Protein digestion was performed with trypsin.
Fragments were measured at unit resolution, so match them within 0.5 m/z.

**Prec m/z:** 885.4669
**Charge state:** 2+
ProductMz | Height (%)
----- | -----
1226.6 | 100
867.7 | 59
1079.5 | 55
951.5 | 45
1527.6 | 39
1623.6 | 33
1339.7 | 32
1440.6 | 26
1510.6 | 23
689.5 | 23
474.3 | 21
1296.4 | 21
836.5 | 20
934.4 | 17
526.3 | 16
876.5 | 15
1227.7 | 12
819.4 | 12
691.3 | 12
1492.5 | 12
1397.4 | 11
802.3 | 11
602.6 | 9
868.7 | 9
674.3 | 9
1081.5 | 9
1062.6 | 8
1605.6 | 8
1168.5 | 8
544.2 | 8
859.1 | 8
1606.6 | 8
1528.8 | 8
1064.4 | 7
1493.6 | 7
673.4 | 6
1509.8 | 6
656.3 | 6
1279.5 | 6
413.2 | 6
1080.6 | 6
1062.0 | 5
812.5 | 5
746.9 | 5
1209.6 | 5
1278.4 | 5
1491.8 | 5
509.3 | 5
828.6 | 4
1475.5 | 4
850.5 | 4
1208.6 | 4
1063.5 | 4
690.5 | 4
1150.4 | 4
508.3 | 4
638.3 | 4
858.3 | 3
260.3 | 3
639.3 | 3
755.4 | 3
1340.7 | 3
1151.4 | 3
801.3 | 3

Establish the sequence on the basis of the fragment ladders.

Precursor m/z 885.4669 at 2+ works out to 1768.919 Da neutral mass.

y series read C-terminus first; origin at water plus a proton (19.018):
y2 260.3: +241.3 = maybe K/Q + L/I; order not shown
y4 474.3: +214.0 = maybe D + V, or L/I + T; order not shown
y5 602.6: +128.3 = K/Q
y6 689.5: +86.9 = S
y7 836.5: +147.0 = F
y8 951.5: +115.0 = D
y9 1079.5: +128.0 = K/Q
y10 1226.6: +147.1 = F
y11 1339.7: +113.1 = L/I
y12 1440.6: +100.9 = T
y13 1527.6: +87.0 = S
Intact peptide (MH+) less the final y ion: 242.3 = maybe E + L/I, or K/Q + N; order not shown

b fragments, read from the N-terminus, starting with one proton (1.007):
b? 544.2: +543.2 = an unread stretch
b? 691.3: +147.1 = F
b? 819.4: +128.1 = K/Q
b? 934.4: +115.0 = D
b? 1081.5: +147.1 = F
b? 1168.5: +87.0 = S
b? 1296.4: +127.9 = K/Q
b? 1397.4: +101.0 = T
b? 1510.6: +113.2 = L/I
b? 1623.6: +113.0 = L/I
MH+ less water exceeds the last b ion by 128.3, corresponding to K/Q

These steps get as far as <gap 242.3>STLF(K/Q)DFS(K/Q)TLL(K/Q), leaving the gaps open. I and L are not distinguished.

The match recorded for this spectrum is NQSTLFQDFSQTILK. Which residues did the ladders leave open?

242.3: NQ, 242.102 by calculation
The whole peptide comes to 1768.900 Da, against 1768.919 measured.

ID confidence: 90%
Labelled peaks:
260.3 y2
413.2 b4-18
474.3 y4
526.3 b5-18
544.2 b5
602.6 y5
673.4 b6-18
674.3 b6-17
689.5 y6
690.5 y6 iso1
691.3 b6
801.3 b7-18
802.3 b7-17
819.4 b7
828.6 y14^2
836.5 y7
876.5 parent-18^2
934.4 b8
951.5 y8
1062.6 y9-17
1064.4 b9-17
1079.5 y9
1080.6 y9 iso1
1081.5 b9
1150.4 b10-18
1168.5 b10
1208.6 y10-18
1209.6 y10-17
1226.6 y10
1227.7 y10 iso1
1278.4 b11-18
1279.5 b11-17
1296.4 b11
1339.7 y11
1340.7 y11 iso1
1397.4 b12
1440.6 y12
1492.5 b13-18
1509.8 y13-18
1510.6 b13
1527.6 y13
1528.8 y13 iso1
1605.6 b14-18
1623.6 b14